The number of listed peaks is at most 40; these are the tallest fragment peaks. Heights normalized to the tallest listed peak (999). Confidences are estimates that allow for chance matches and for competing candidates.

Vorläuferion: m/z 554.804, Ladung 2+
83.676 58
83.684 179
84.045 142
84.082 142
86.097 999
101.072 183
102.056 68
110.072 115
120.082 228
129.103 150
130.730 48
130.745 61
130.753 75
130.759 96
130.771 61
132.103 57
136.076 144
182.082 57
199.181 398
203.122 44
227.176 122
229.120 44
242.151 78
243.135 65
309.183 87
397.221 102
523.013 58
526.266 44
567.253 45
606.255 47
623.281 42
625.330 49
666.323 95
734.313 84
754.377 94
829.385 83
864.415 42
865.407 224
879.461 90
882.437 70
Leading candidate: LLQEVEHQL
How sure: 99%
Modifications: none | Molecular formula: C49H81N13O16 | Monoisotopic mass: 1107.5924 Da | Share of listed intensity explained: 59% | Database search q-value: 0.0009 | Measured neutral mass: 1107.593 Da | Stretches of unproven order: H7-Q8
Peaks accounted for: 84.045 = E-H2O immonium; 86.097 = L/I immonium; 101.072 = Q immonium; 102.056 = E immonium; 110.072 = H immonium; 132.103 = y1; 199.181 = a2; 227.176 = b2; 229.120 = int. EV; 242.151 = y2-H2O; 243.135 = y2-NH3; 397.221 = y3; 526.266 = y4; 625.330 = y5; 754.377 = y6; 865.407 = y7-NH3; 882.437 = y7

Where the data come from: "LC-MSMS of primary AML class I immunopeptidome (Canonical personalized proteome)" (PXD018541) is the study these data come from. Sample origin: Homo sapiens. Sample details: material: leukemic blasts; clinical group: acute myeloid leukemia; extract: MHC class I peptides. These are peptides measured without any protease digest. The measurements were made on Q Exactive HF.